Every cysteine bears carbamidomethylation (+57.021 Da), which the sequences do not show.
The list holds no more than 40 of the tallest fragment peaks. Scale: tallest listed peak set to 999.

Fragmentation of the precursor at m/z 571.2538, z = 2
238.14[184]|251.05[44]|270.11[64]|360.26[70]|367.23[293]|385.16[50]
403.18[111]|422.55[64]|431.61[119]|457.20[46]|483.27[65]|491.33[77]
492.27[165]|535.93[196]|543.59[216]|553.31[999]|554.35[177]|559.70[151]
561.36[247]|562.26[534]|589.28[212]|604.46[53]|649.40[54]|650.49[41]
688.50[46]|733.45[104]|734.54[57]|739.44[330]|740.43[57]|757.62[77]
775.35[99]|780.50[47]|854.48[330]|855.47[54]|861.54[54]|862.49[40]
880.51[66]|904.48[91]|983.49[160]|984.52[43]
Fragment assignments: 238.14 y2, 367.23 y3, 553.31 y4, 739.44 y5, 854.48 y6, 983.49 y7, 492.27 y7^2, 535.93 y8^2, 403.18 b4, 589.28 b5, 775.35 b6, 904.48 b7, 483.27 y7-H2O^2, 270.11 b3-H2O, 385.16 b4-H2O, 562.26 precursor-H2O^2, 554.35 y4 13C, 740.43 y5 13C, 855.47 y6 13C, 984.52 y7 13C
Ranked matches:
#1 ASEDWWEGR(+6.02) 99%
Modifications: a heavy SILAC label on R9
Calculated mass: 1140.4932 Da
Matched intensity: 72%
Cleavages seen: 7 of 8

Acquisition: The origin of the sample is Homo sapiens. SILAC (light/medium/heavy) GFP-Trap IP, SDS-PAGE, ten gel slices, in-gel trypsin digestion, nanoLC on LTQ Orbitrap Elite, CID in ion trap. Recorded for this sample: strain: Flp-In T-REx 293; material: cells; time: 3 h induction. The proteins had been digested by trypsin. MS instrument: LTQ Orbitrap Elite. Fragment masses are of low resolution, good to about 0.5 m/z.